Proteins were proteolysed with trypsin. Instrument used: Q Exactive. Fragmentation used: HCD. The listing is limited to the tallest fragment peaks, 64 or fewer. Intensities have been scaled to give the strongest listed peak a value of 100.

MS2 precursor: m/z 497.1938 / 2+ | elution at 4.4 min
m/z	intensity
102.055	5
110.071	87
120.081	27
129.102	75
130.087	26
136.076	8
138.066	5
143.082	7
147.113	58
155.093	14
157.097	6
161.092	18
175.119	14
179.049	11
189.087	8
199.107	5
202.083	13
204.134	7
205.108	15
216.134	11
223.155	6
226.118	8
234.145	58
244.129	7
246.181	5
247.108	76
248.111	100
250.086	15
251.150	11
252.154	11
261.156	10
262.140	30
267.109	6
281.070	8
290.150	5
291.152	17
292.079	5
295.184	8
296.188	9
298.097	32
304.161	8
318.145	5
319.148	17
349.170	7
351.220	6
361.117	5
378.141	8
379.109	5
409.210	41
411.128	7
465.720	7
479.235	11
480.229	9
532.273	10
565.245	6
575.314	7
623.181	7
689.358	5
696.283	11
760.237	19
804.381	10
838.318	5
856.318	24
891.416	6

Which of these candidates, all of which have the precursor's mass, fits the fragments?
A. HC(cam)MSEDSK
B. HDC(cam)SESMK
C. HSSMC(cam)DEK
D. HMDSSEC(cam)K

Answer: A

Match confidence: very high
Matched peaks:
mz,ion
110.07,immonium H
129.10,y1-H2O
147.11,y1
234.15,y2
298.10,b2
130.09,y1-NH3
856.32,y7
760.24,b6
216.13,y2-H2O
696.28,y6
349.17,y3
411.13,b3-H2O
565.25,y5
102.06,immonium E
379.11,C(cam)MS internal